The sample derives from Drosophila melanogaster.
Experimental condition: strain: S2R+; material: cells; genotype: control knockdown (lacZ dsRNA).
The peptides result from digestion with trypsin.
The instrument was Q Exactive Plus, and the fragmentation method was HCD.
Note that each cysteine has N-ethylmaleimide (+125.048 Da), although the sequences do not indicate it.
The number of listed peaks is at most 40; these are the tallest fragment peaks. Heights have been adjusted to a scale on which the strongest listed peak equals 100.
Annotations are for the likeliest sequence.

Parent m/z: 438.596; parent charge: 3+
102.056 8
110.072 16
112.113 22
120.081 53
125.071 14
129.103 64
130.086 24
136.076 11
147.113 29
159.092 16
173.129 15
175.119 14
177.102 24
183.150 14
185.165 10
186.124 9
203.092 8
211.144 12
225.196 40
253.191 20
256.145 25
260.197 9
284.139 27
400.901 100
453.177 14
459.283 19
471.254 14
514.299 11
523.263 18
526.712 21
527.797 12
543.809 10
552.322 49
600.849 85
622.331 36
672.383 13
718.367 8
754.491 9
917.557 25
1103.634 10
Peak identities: 147.11 [y1 +K], 260.20 [y2 +L], 754.49 [y6], 917.56 [y7 +Y], 459.28 [y7²⁺], 1103.63 [y8 +W], 552.32 [y8²⁺], 600.85 [y9²⁺ +P], 400.90 [y9³⁺], 211.14 [b2 +IP], 471.25 [b7²⁺], 527.80 [b8²⁺ +L], 129.10 [y1-H2O], 130.09 [y1-NH3], 543.81 [y8-NH3²⁺], 183.15 [a2], 136.08 [Imm-Y], 159.09 [Imm-W]
Suggested sequence: IPWYQRPLLK, 99%
Explained intensity: 55%
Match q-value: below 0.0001
Protein: LD42595p (pasi2, Q9VHF5)
Protein positions: 43-52
Precursor neutral mass: 1312.766 Da
Order not shown by the fragments: Q5-P7